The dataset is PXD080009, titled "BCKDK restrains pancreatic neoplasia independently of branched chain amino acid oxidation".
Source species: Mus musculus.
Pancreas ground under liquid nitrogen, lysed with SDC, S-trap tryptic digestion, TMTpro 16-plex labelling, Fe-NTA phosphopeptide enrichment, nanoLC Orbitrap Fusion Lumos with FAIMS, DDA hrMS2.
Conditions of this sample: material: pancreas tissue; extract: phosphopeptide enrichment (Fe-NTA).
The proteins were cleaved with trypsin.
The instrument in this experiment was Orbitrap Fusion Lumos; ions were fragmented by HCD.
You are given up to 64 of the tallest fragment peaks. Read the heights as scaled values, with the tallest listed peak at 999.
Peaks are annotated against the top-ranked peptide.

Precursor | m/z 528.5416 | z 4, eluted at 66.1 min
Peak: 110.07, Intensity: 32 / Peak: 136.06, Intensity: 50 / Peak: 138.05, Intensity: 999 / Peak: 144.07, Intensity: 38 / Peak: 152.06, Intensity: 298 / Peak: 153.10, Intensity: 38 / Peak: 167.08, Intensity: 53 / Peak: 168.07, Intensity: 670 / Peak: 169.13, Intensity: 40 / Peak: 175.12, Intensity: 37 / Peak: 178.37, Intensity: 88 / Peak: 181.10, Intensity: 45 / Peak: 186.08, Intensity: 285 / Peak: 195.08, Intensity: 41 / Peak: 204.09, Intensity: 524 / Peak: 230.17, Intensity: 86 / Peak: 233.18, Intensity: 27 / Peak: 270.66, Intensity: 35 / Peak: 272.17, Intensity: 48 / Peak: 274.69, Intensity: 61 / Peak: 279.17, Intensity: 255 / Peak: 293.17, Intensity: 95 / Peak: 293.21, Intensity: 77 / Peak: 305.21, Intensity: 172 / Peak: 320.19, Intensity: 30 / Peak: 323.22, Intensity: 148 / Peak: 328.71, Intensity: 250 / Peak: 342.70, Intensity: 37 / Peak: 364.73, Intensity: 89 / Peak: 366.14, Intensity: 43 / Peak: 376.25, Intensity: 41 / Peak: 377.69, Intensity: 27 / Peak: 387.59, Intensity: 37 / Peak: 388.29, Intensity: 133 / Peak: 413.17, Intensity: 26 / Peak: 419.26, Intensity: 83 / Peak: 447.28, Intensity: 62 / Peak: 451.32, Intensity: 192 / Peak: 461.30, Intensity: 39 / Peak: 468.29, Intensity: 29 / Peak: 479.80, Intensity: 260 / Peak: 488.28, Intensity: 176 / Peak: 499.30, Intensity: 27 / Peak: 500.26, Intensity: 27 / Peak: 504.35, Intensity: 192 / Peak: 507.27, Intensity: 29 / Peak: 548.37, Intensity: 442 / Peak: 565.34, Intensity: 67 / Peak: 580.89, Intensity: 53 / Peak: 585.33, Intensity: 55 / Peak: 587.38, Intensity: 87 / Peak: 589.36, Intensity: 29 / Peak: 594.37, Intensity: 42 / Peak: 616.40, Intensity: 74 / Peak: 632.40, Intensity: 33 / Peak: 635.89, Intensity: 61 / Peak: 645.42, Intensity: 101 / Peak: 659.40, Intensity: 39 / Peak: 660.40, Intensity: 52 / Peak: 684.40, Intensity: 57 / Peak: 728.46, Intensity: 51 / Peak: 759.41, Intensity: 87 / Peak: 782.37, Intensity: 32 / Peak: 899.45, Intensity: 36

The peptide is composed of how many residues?
The peptide has 10 residues.

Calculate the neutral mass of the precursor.
The m/z less the proton mass (1.00728), all multiplied by 4, is 2110.137 Da.

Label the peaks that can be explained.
[(274.69, "y2++"), (305.21, "intact tag"), (323.22, "y3++"), (364.73, "y4-H3PO4++"), (419.26, "b1+"), (451.32, "y1+"), (488.28, "b2-H3PO4+"), (548.37, "y2+"), (580.89, "y5-H3PO4++"), (585.33, "b3-H3PO4+"), (594.37, "b6-H3PO4++"), (616.40, "y6-H3PO4++"), (645.42, "y3+"), (684.40, "b4-H3PO4+"), (728.46, "y4-H3PO4+"), (782.37, "b4+")]

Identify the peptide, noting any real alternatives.
[+304.2071]-NS[+79.9663]PVAK[+304.2071]T[+79.9663]PPK[+304.2071] - confident

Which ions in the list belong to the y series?
y1, y2 and y3.

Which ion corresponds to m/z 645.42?
The signal at m/z 645.42 is annotated y3+: the last 3 residues (PPK), charge 1+.